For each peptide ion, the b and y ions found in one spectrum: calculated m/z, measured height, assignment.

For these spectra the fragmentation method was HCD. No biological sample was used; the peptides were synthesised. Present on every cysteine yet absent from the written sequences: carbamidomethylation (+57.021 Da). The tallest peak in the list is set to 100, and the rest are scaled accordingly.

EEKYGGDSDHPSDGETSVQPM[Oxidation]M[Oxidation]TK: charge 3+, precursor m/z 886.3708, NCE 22
248.16 5 y2
259.09 5 b2
387.19 15 b3
395.20 5 y3
550.25 25 b4
559.72 20 b10^2
639.28 96 y5
709.28 47 b13^2
767.34 33 y6
770.34 100 y14^2
779.32 24 b7
802.31 33 b15^2
838.87 28 y15^2
852.83 21 b16^2
866.41 19 y7
896.35 14 b17^2
939.90 35 y17^2
945.88 40 b18^2
953.44 23 y8
981.38 11 b9
997.41 7 y18^2
1009.91 67 b19^2
1025.92 7 y19^2
1054.43 56 y20^2
1118.44 40 b10
1135.96 52 y21^2
1200.01 7 y22^2
1240.55 20 y11
1539.67 9 y14

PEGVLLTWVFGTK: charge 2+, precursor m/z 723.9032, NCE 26
147.11 28 y1
227.10 75 b2
284.12 42 b3
305.18 18 y3
383.19 100 b4
452.25 26 y4
496.28 52 b5
551.32 12 y5
609.36 33 b6
675.38 6 y12^2
710.41 12 b7
737.40 34 y6
838.45 68 y7
951.53 64 y8
1064.61 87 y9
1163.68 12 y10
1220.70 59 y11
1349.75 19 y12

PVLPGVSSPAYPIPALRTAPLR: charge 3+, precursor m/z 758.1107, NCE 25
175.12 1 y1
197.13 42 b2
310.21 46 b3
407.27 2 b4
464.29 2 b5
563.36 7 b6
602.88 2 y11^2
650.39 2 b7
684.41 1 y12^2
719.93 1 y13^2
737.42 2 b8
768.46 16 y14^2
811.97 8 y15^2
855.49 23 y16^2
905.02 3 y17^2
905.51 3 b10
933.53 6 y18^2
982.06 100 y19^2
1038.60 8 y20^2
1088.14 1 y21^2

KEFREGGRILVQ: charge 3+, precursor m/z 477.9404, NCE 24
147.08 40 y1
246.14 5 y2
258.14 1 b2
281.16 1 b4^2
345.68 1 b5^2
480.75 1 b8^2
587.84 35 y10^2
593.84 7 b10^2
643.37 54 b11^2
652.36 100 y11^2
742.46 1 y7
871.50 1 y8

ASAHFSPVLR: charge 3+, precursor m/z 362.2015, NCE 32
159.08 7 b2
175.12 100 y1
242.67 10 y4^2
286.18 2 y5^2
288.20 41 y2
367.17 9 b4
387.27 28 y3
428.25 36 y7^2
463.76 2 y8^2
484.32 56 y4
507.28 6 y9^2
514.24 4 b5
571.36 64 y5
601.27 10 b6
718.42 100 y6
855.48 5 y7

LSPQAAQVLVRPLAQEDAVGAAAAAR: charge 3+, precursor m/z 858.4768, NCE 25
175.12 5 y1
201.12 18 b2
246.16 2 y2
317.19 3 y3
379.22 2 y9^2
388.23 4 y4
426.23 10 b4
459.27 6 y5
497.27 25 b5
530.30 7 y6
565.28 3 y12^2
568.31 22 b6
582.35 6 b11^2
587.33 45 y7
686.39 16 y8
687.42 8 b13^2
696.37 10 b7
705.87 20 y15^2
757.43 20 y9
783.92 81 y16^2
795.44 20 b8
833.46 56 y17^2
851.49 3 b16^2
872.46 13 y10
890.00 100 y18^2
908.52 7 b9
939.53 73 y19^2
944.52 6 b18^2
994.05 5 b19^2
1001.50 9 y11
1003.56 81 y20^2
1007.59 6 b10
1039.08 89 y21^2
1074.60 92 y22^2
1129.56 7 y12
1138.63 21 y23^2
1163.69 5 b11
1187.15 33 y24^2
1200.60 7 y13
1410.73 8 y15

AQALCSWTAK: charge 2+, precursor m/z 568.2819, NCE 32
147.11 5 y1
200.10 71 b2
218.15 7 y2
271.14 35 b3
319.20 14 y3
376.67 3 y6^2
384.22 3 b4
433.22 3 y7^2
505.28 8 y4
532.76 1 y9^2
592.31 19 y5
752.34 47 y6
865.42 40 y7
936.46 100 y8
1064.52 1 y9

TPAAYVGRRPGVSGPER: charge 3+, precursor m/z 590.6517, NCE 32
175.12 72 y1
199.11 21 b2
270.14 14 b3
341.18 7 b4
458.24 5 y4
477.76 6 y9^2
486.77 27 b9^2
504.25 6 b5
545.27 8 y5
633.85 9 y12^2
644.34 5 y6
685.37 11 b14^2
701.36 4 y7
715.39 10 y13^2
733.90 5 b15^2
750.91 11 y14^2
786.42 13 y15^2
798.41 100 y8
798.42 100 b16^2
834.95 7 y16^2

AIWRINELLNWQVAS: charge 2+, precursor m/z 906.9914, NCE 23
177.09 2 y2
276.16 8 y3
371.21 1 b3
404.21 14 y4
498.78 1 b8^2
527.31 4 b4
555.33 3 b9^2
590.29 8 y5
612.35 9 b10^2
640.39 5 b5
704.34 11 y6
705.39 32 b11^2
754.44 10 b6
769.42 62 b12^2
814.93 2 y13^2
817.42 7 y7
818.95 100 b13^2
854.47 34 b14^2
883.48 14 b7
930.50 4 y8
996.56 23 b8
1059.55 2 y9
1109.65 45 b9
1173.59 1 y10
1223.69 32 b10
1409.77 19 b11
1537.83 9 b12

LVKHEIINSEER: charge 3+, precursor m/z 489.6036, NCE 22
175.12 4 y1
213.16 14 b2
260.62 2 y4^2
304.16 15 y2
317.64 8 y5^2
341.25 1 b3
360.72 44 b6^2
374.19 14 y6^2
417.27 62 b7^2
430.73 3 y7^2
433.20 11 y3
474.29 19 b8^2
478.31 2 b4
495.25 1 y8^2
517.80 6 b9^2
520.24 45 y4
563.78 15 y9^2
582.32 13 b10^2
607.36 17 b5
627.83 67 y10^2
634.28 100 y5
646.85 4 b11^2
677.36 20 y11^2
720.44 29 b6
747.36 33 y6
833.52 7 b7
860.45 4 y7
947.57 1 b8
989.49 1 y8

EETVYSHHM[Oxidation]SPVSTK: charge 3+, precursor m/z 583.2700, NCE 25
147.11 5 y1
248.16 2 y2
259.09 17 b2
335.19 2 y3
360.14 4 b3
383.19 1 y7^2
451.72 3 y8^2
492.21 2 b8^2
520.25 10 y9^2
531.31 3 y5
563.77 35 y10^2
618.35 4 y6
645.30 100 y11^2
694.84 27 y12^2
745.36 66 y13^2
765.38 4 y7
801.35 2 b14^2
809.88 4 y14^2
902.44 3 y8

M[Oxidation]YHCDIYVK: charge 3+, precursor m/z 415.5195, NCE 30
147.11 100 y1
205.13 2 y3^2
246.18 46 y2
362.11 4 b5^2
399.20 8 y6^2
409.24 81 y3
448.16 3 b3
467.73 13 y7^2
522.33 20 y4
549.26 7 y8^2
637.36 11 y5
723.22 16 b5
797.39 12 y6
836.31 7 b6

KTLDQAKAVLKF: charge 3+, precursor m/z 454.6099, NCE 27
166.09 81 y1
230.15 5 b2
289.19 1 y5^2
293.66 1 b5^2
294.18 30 y2
329.18 1 b6^2
343.23 3 b3
353.24 7 y6^2
388.76 2 y7^2
393.23 1 b7^2
407.27 12 y3
428.75 9 b8^2
452.78 14 y8^2
458.26 18 b4
478.28 16 b9^2
506.33 9 y4
510.30 15 y9^2
534.82 28 b10^2
566.84 42 y10^2
577.37 30 y5
586.32 7 b5
598.87 37 b11^2
617.36 100 y11^2
657.36 20 b6
705.47 9 y6
776.50 5 y7
785.45 7 b7
856.49 4 b8
904.56 2 y8
955.56 9 b9
1019.59 7 y9
1068.64 14 b10